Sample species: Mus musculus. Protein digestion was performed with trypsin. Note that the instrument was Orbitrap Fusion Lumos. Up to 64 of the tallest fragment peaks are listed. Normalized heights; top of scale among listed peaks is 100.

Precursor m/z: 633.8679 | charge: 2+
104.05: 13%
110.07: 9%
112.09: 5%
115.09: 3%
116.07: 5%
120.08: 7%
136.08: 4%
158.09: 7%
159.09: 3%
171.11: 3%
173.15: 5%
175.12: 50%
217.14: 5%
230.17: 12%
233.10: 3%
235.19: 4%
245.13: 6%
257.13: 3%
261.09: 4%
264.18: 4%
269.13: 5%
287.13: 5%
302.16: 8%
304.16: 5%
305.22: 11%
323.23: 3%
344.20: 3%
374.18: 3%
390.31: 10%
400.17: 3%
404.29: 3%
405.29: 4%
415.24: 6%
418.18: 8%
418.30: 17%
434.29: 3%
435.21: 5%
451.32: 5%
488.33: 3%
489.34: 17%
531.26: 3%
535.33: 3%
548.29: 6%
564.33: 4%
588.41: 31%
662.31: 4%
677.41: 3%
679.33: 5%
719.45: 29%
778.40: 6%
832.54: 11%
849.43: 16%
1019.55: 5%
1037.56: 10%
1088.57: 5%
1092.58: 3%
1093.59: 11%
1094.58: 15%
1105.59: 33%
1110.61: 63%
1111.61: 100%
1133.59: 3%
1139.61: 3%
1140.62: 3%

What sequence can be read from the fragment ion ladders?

Converting the precursor at m/z 633.8679 (2+) to neutral mass gives 1265.721 Da.

y series, C-terminal end first, starting from the mass of water plus a proton (19.018):
y1 175.12: +156.10 = R
y2 304.16: +129.04 = E
y3 435.21: +131.05 = M
y4 548.29: +113.08 = L/I
y5 679.33: +131.04 = M
y6 778.40: +99.07 = V
y7 849.43: +71.03 = A
Subtract the last y ion from the whole peptide (MH+): 417.30 = L/I with the terminal +304.21

b series | from N-terminus | start H+ (1.007):
b1 418.30: +417.29 = L/I with the terminal +304.21
b2 489.34: +71.04 = A
b3 588.41: +99.07 = V
b4 719.45: +131.04 = M
b5 832.54: +113.09 = L/I
Taking water and the last b ion from MH+ leaves 416.18 = an unassigned stretch

Assigned peptide [TMTpro]-IAVMLMER, theoretical mass 1265.716 Da. The mass differences alone cannot distinguish L from I.

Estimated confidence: 99%
Fragment annotation:
175.12 → y1
588.41 → b3
719.45 → b4
418.30 → b1
489.34 → b2
849.43 → y7
104.05 → imm(M)
832.54 → b5
305.22 → cleaved tag
390.31 → a1
418.18 → y3-NH3
302.16 → internal-AVM
158.09 → y1-NH3
778.40 → y6
548.29 → y4
415.24 → internal-AVML
112.09 → imm(R-NH3)
435.21 → y3
679.33 → y5
287.13 → y2-NH3
304.16 → y2
662.31 → y5-NH3
344.20 → internal-VML
531.26 → y4-NH3
374.18 → internal-LME